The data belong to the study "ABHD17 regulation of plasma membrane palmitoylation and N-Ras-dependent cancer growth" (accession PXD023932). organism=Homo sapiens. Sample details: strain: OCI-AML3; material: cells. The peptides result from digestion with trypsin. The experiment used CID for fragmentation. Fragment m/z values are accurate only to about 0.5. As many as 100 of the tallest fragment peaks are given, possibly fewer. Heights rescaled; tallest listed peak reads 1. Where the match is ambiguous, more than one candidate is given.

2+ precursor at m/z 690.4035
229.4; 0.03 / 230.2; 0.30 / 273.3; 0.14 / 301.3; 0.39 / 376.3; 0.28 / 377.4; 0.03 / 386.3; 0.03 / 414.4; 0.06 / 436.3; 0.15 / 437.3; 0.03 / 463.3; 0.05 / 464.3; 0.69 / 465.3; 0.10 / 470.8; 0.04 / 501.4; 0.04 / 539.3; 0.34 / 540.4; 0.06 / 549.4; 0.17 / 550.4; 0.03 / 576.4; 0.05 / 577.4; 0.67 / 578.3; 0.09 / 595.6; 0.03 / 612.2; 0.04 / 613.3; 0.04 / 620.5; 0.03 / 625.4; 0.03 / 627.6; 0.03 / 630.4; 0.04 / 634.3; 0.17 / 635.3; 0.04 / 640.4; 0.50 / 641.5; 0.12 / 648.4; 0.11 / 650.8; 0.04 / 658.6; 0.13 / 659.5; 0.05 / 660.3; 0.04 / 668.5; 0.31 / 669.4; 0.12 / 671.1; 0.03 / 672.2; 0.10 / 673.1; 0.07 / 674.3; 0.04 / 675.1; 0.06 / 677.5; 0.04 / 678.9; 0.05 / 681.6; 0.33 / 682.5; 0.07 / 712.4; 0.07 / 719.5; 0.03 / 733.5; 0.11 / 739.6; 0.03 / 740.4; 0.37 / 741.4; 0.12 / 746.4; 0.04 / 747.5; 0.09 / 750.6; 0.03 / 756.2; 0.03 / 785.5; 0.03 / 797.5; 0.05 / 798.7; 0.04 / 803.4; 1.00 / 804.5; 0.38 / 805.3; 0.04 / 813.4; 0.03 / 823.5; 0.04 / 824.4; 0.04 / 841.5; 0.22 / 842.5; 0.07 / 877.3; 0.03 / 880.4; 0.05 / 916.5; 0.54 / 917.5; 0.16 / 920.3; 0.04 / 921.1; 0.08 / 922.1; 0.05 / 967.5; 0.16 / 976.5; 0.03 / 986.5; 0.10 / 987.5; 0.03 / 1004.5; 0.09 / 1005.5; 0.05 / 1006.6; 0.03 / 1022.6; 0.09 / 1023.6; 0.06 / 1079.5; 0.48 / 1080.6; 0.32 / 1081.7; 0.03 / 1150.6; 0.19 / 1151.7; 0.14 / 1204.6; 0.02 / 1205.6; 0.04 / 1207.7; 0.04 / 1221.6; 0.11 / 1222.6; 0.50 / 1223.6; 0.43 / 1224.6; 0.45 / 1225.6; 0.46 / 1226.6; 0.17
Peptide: (tmt)-AYIYTYK(tmt)
Estimated confidence: 0.99
Other possibilities: none
Modifications: a TMT 6/10/11-plex tag on the N-terminus and a TMT 6/10/11-plex tag on K7
Chemical formula: C62[13C]8H104N10[15N]2O16
Theoretical neutral mass: 1378.7902 Da
Precursor mass error: +1.6 ppm
Intensity explained: 57%
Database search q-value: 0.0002
Marked peaks: a1 (273.3), b1 (301.3), y1 (376.3), y1 13C (377.4), a2 (436.3), b2 (464.3), b2 13C (465.3), y2 (539.3), a3 (549.4), b3 (577.4), b3 13C (578.3), y3 (640.4), y3 13C (641.5), precursor-H2O++ (681.6), a4 (712.4), b4 (740.4), b4 13C (741.4), y4-H2O (785.5), y4 (803.4), y4 13C (804.5), a5 (813.4), b5-H2O (823.5), b5 (841.5), b5 13C (842.5), y5 (916.5), y5 13C (917.5), a6 (976.5), b6-H2O (986.5), b6-H2O 13C (987.5), b6 (1004.5), b6 13C (1005.5), y6 (1079.5), y6 13C (1080.6)